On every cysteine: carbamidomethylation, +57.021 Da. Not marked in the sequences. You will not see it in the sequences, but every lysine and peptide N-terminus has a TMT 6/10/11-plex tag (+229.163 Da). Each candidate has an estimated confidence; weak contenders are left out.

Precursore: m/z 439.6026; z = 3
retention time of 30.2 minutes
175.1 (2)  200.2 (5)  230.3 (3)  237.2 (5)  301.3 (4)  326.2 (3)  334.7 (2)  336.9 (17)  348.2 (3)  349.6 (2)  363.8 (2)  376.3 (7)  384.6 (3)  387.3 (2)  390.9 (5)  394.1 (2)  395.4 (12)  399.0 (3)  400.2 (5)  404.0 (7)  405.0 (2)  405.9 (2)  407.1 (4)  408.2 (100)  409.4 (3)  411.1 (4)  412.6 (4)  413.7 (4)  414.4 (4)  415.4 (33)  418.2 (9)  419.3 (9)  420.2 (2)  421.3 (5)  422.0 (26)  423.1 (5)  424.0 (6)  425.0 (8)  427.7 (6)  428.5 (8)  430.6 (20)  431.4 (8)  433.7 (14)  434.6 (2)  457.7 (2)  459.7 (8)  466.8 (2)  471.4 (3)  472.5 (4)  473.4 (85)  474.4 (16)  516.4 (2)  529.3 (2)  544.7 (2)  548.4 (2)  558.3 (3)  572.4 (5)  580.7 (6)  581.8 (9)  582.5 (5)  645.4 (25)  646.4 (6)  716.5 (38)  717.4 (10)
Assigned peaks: 473.4 y2 or b2, 433.7 prec-H2O^3, 376.3 y1
Putative peptide: SRELEPK
P(correct): 45%

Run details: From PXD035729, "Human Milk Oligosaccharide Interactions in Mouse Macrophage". Source organism: Mus musculus. Recorded for this sample: strain: RAW 264.7; material: macrophage cells; extract: streptavidin enrichment of probe-crosslinked proteins. Cleavage enzyme: trypsin. Fragmentation type: CID. Fragment masses are of low resolution, good to about 0.5 m/z.